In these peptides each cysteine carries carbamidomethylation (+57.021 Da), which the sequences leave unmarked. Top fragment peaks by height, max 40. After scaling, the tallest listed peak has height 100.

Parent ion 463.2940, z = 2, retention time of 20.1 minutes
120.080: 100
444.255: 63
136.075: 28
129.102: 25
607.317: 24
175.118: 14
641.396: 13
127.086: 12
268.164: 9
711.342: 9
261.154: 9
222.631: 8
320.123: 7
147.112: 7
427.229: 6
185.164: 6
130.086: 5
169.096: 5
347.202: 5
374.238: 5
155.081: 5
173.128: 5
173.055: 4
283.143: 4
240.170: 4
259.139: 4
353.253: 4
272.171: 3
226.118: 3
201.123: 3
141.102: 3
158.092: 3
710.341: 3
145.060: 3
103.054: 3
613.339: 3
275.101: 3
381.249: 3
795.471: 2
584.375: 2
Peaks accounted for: 147.11 (y1 +K), 261.15 (y2 +N), 374.24 (y3 +L), 584.38 (y5 +PL), 641.40 (y6 +G), 130.09 (y1-NH3), 268.16 (b2-NH3), 129.10 (a1)
Rank 1: [Carbamyl]-LKGPLLNK - 70%
Observed mass: 924.573 Da

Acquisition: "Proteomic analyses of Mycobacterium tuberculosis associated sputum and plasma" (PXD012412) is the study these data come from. The study's record names Mycobacterium tuberculosis and Homo sapiens. Sample conditions: material: blood plasma; extract: FASP tryptic digest. Cleavage enzyme: trypsin. Acquired on Q Exactive with HCD.